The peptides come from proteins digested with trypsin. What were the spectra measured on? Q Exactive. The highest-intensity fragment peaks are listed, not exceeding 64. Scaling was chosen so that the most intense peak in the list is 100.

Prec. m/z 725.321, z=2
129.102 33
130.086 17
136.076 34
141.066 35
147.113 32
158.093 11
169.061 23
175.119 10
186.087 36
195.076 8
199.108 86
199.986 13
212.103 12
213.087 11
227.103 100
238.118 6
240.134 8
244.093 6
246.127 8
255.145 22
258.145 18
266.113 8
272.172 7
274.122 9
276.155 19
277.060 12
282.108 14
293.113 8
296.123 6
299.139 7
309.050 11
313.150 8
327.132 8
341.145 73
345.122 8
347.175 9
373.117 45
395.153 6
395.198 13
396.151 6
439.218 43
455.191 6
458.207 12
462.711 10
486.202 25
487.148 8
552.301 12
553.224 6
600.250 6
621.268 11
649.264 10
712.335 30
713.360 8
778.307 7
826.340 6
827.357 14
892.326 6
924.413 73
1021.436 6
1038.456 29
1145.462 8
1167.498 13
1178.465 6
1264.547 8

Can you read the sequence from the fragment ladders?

A precursor at m/z 725.321 with charge 2+ means a neutral mass of 1448.627 Da.

y-ion ladder, read starting at the C-terminus, from H2O plus a proton (19.018):
y1 147.113: +128.095 = K
y2 276.155: +129.042 = E
y3 439.218: +163.063 = Y
y4 552.301: +113.083 = L/I
y5 712.335: +160.034 = C(+57.02)
y6 827.357: +115.022 = D
y7 924.413: +97.056 = P
y8 1038.456: +114.043 = N
y9 1167.498: +129.042 = E
y10 1264.547: +97.049 = P
Step from the final y ion to the whole peptide (MH+): 185.09 = a gap that could be A + N, or G + Q

So far the sequence reads [185.09]PENPDC(cam)LYEK, with masses in place of the unread parts. Read L as L or I.

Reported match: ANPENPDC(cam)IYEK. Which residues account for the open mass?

AN weighs 185.080, for the gap of 185.09.
The whole peptide comes to 1448.624 Da, against 1448.627 measured.

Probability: 99%
Fragment annotation: [(129.102, "y1-H2O"), (130.086, "y1-NH3"), (136.076, "immonium Y"), (147.113, "y1"), (158.093, "a2"), (169.061, "b2-NH3"), (186.087, "b2"), (255.145, "a3"), (258.145, "y2-H2O"), (266.113, "b3-NH3"), (276.155, "y2"), (327.132, "int. NPD"), (341.145, "int. NPE"), (373.117, "int. PDC(cam)"), (395.153, "b4-NH3"), (439.218, "y3"), (455.191, "int. NPEN"), (462.711, "y7++"), (486.202, "int. PDC(cam)I"), (552.301, "y4"), (553.224, "int. PENPD"), (649.264, "int. PDC(cam)IY"), (712.335, "y5"), (778.307, "int. PDC(cam)IYE"), (827.357, "y6"), (924.413, "y7"), (1021.436, "y8-NH3"), (1038.456, "y8"), (1167.498, "y9"), (1264.547, "y10")]